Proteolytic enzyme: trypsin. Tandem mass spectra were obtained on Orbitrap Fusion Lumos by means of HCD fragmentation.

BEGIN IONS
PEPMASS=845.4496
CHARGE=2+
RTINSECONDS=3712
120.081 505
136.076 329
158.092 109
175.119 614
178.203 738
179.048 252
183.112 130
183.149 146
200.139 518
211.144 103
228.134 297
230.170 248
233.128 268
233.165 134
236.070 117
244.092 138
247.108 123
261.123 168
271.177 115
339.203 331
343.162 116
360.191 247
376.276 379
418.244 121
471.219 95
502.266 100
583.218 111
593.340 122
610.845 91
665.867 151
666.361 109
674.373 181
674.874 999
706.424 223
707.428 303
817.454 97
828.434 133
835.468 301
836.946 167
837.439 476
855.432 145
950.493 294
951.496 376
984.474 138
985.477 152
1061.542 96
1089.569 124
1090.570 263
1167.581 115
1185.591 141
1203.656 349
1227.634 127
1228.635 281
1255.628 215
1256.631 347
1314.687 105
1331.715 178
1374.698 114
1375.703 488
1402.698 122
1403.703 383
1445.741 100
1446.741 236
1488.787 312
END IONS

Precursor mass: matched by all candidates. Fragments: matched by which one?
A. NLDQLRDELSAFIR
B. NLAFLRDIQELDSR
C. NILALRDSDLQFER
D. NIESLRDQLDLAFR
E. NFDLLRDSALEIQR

Candidate A, NLDQLRDELSAFIR.

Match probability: 0.99
Explained peaks: 120.081 [Imm-F]; 158.092 [y(1)-NH3]; 175.119 [y(1)]; 200.139 [a(2)]; 228.134 [b(2)]; 271.177 [y(2)-NH3]; 343.162 [b(3)]; 471.219 [b(4)]; 593.340 [y(5)]; 674.373 [y(11)^2]; 706.424 [y(6)]; 817.454 [y(7)-H2O]; 835.468 [y(7)]; 855.432 [b(7)]; 950.493 [y(8)]; 984.474 [b(8)]; 985.477 [b(8) M+1]; 1089.569 [y(9)-NH3]; 1227.634 [a(11)]; 1255.628 [b(11)]; 1374.698 [a(12)]; 1402.698 [b(12)]; 1445.741 [y(12)-NH3]